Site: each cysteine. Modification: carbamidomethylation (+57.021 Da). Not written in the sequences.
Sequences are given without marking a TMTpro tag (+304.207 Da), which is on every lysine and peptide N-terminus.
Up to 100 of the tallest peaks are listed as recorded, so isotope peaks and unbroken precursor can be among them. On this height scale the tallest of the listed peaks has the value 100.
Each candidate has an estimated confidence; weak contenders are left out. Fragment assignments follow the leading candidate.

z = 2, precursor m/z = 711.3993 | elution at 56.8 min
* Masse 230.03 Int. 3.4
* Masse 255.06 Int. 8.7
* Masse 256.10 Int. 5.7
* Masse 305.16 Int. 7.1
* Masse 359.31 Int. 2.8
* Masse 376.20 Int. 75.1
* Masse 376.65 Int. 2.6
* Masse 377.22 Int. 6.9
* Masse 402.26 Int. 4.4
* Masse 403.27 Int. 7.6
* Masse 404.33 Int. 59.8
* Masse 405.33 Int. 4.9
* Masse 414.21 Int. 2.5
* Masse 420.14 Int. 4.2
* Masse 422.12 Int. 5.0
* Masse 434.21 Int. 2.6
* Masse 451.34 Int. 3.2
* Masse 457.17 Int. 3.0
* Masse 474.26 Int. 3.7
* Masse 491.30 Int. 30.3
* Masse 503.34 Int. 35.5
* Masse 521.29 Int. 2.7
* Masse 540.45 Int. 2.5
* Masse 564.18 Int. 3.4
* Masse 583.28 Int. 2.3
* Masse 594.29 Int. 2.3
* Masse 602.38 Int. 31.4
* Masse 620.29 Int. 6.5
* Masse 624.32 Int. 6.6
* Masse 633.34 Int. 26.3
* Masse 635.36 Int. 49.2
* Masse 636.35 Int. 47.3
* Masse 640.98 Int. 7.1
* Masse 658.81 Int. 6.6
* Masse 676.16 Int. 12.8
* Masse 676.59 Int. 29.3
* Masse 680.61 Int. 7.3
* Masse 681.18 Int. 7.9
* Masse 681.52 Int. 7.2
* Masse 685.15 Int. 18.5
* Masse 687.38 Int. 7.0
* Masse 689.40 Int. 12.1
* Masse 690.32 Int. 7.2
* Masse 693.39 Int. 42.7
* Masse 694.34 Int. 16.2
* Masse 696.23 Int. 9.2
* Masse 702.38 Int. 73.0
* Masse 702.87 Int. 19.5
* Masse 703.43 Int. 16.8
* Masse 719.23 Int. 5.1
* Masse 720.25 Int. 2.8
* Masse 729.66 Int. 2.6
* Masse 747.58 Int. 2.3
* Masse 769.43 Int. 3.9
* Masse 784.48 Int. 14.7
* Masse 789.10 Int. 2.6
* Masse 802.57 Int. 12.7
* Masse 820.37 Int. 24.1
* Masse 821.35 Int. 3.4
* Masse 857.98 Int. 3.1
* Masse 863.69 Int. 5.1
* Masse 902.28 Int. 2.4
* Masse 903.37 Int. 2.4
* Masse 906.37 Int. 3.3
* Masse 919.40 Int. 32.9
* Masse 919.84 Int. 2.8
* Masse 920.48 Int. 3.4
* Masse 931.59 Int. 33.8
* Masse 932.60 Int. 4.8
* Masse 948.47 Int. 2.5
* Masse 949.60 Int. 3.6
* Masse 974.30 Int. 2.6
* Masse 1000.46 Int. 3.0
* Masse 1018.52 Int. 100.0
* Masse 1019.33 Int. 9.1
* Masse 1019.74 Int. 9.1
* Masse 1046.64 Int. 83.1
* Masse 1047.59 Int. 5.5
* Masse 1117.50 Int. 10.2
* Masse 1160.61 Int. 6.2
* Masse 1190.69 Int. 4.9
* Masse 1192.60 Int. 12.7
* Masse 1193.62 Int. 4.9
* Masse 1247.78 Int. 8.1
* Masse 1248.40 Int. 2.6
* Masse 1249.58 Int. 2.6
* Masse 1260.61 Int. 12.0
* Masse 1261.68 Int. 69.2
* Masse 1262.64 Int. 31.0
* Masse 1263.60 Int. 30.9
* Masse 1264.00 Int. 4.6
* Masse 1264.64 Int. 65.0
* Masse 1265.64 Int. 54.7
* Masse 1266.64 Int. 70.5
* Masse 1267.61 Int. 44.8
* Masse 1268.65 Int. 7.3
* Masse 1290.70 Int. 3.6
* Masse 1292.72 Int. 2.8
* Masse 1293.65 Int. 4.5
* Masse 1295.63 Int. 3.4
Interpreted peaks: 376.20 is y3 +NSR; 491.30 is y4 +D; 620.29 is y5 +E; 820.37 is y7 +TV; 919.40 is y8 +V; 1018.52 is y9 +V; 404.33 is b1 +V; 503.34 is b2 +V; 602.38 is b3 +V; 703.43 is b4 +T; 802.57 is b5 +V; 931.59 is b6 +E; 1046.64 is b7 +D; 1160.61 is b8 +N; 1247.78 is b9 +S; 474.26 is y4-NH3; 1000.46 is y9-H2O; 784.48 is b5-H2O; 702.38 is parent-H2O 2+; 405.33 is b1 M+1; 821.35 is y7 M+1; 932.60 is b6 M+1; 1019.33 is y9 M+1; 1047.59 is b7 M+1
Proposed sequence: VVVTVEDNSR
P(correct): 99%
Modified residues: only the fixed ones; Molecular formula: C54[13C]7H105N15[15N]2O21; Backbone bonds with an ion: 9 of 9; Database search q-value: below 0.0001; Protein's organism: Streptomyces formicae; Precursor neutral mass: 1420.784 Da

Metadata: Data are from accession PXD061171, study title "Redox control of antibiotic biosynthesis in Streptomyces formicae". This one is from Streptomyces formicae. Sample conditions: material: whole-cell biomass; medium: SFM agar; time: 5 days growth. Digestion protease: trypsin. The spectra come from Orbitrap Eclipse, and fragmentation was by CID. The fragment scans are low resolution (about ±0.5 m/z).